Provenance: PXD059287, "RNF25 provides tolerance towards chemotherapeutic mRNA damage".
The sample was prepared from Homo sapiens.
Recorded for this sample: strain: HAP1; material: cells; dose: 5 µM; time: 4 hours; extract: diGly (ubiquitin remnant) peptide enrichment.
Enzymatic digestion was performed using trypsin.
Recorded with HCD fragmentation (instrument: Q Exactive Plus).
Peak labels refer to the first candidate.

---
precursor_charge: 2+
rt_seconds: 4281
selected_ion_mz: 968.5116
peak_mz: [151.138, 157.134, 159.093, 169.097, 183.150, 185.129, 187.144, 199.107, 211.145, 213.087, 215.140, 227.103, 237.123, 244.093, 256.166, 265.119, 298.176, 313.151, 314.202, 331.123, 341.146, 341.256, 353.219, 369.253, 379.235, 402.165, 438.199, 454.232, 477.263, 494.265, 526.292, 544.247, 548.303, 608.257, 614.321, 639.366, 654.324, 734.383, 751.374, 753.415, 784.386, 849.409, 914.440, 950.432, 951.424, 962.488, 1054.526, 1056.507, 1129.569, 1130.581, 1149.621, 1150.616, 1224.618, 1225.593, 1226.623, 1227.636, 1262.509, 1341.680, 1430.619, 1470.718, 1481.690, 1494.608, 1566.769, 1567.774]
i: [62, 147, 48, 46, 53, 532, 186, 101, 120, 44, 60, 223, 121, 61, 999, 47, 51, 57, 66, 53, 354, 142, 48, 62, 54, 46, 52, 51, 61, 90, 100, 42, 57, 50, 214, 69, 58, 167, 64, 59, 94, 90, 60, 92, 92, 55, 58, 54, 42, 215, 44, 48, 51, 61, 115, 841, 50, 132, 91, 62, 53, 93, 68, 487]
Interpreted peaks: 151.138 y1+ +K[Label:2H(4)], 314.202 y2+ +Y, 477.263 y3+ +Y, 548.303 y4+ +A, 734.383 y5+ +W, 849.409 y6+ +D, 962.488 y7+ +I, 1130.581 y9+ +PA, 1227.636 y10+ +P, 614.321 y10++, 1341.680 y11+ +N, 1470.718 y12+ +E, 1567.774 y13+ +P, 784.386 y13++, 185.129 b2+ +LA, 256.166 b3+ +A, 369.253 b4+ +L, 157.134 a2+, 341.256 a4+, 169.097 int PA, 183.150 int LP-CO, 199.107 int PE-CO, 211.145 int LP, 227.103 int PE, 244.093 int EN, 341.146 int PEN, 353.219 int AALP, 379.235 int PPAI, 438.199 int PENP, 454.232 int LPEN, 654.324 int PAIDWA, 159.093 imm(W)
Sequences that fit:
1) LAALPENPPAIDWAYYK[Label:2H(4)], 99%
Modifications: a SILAC label on K17
Molecular formula: C93H130[2H]4N20O25
Precursor error: +0.3 ppm
Intensity explained: 72%
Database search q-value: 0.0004
From protein: ATP synthase peripheral stalk subunit d, mitochondrial (ATP5PD, O75947)
Protein positions: 42-58
Species: Homo sapiens
Observed mass: 1935.009 Da